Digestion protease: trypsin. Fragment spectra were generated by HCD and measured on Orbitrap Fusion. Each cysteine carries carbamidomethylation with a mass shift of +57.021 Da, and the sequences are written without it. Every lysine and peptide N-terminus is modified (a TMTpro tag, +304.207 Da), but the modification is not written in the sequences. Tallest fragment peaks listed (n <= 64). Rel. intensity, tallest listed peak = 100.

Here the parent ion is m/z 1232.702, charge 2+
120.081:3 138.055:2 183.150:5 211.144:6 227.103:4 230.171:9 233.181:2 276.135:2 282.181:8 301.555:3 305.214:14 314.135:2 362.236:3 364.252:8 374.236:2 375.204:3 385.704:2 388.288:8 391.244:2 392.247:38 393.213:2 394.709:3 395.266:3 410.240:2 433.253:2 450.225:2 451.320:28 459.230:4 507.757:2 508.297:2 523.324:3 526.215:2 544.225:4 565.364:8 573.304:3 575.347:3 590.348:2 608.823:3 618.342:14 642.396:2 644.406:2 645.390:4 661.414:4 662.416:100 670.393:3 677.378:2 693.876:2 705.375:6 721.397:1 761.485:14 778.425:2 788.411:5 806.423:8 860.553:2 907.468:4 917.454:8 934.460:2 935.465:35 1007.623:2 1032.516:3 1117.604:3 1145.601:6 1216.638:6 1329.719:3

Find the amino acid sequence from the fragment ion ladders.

The 2+ precursor at m/z 1232.702 corresponds to a neutral mass of 2463.389 Da.

y series read C-terminus first; origin at water plus a proton (19.018):
y1 451.320: +432.302 = K(+304.21)
y2 565.364: +114.044 = N
y3 662.416: +97.052 = P
y4 761.485: +99.069 = V
y5 860.553: +99.068 = V
y6 1007.623: +147.070 = F
End of the y ladder to MH+: 1456.77 = unidentified residues

b fragments, read from the N-terminus, starting with one proton (1.007):
b1 392.247: +391.240 = S with the terminal +304.21
b3 618.342: +226.095 = a gap, perhaps E + P
b4 705.375: +87.033 = S
b5 806.423: +101.048 = T
b6 935.465: +129.042 = E
b7 1032.516: +97.051 = P
b8 1145.601: +113.085 = L/I
b9 1216.638: +71.037 = A
b10 1329.719: +113.081 = L/I

Between the cleavages of b 1329.719 and y 1007.623, by the precursor mass: 128.06 = a gap, perhaps Q, or A + G

These steps get as far as S{226.095}STEPLAL{128.06}FVVPNK, leaving the gaps open. Read L as L or I.

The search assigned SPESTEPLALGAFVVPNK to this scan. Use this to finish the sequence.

226.095: PE, 226.095 by calculation
128.06: GA, 128.059 by calculation
Peptide mass: 2463.387 Da (calculated).

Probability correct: 0.99
Peak annotations:
| m/z | ion |
|---|---|
| 662.416 | y3+ |
| 392.247 | b1+ |
| 935.465 | b6+ |
| 451.320 | y1+ |
| 305.214 | intact tag |
| 618.342 | b3+ |
| 761.485 | y4+ |
| 917.454 | b6-H2O+ |
| 282.181 | int PLA |
| 364.252 | a1+ |
| 806.423 | b5+ |
| 565.364 | y2+ |
| 705.375 | b4+ |
| 1216.638 | b9+ |
| 1145.601 | b8+ |
| 211.144 | int PL |
| 183.150 | int PL-CO |
| 788.411 | b5-H2O+ |
| 227.103 | int PE |
| 544.225 | int PESTE |
| 907.468 | a6+ |
| 645.390 | y3-NH3+ |
| 1032.516 | b7+ |
| 523.324 | int PLALGA |
| 120.081 | immonium F |
| 1329.719 | b10+ |
| 375.204 | int GAFV |
| 395.266 | int PLAL |
| 1117.604 | a8+ |
| 276.135 | int GAF |
| 314.135 | int PES |
| 590.348 | a3+ |
| 1007.623 | y6+ |
| 644.406 | y3-H2O+ |
| 410.240 | int VVPN |
| 778.425 | a5+ |
| 860.553 | y5+ |
| 677.378 | a4+ |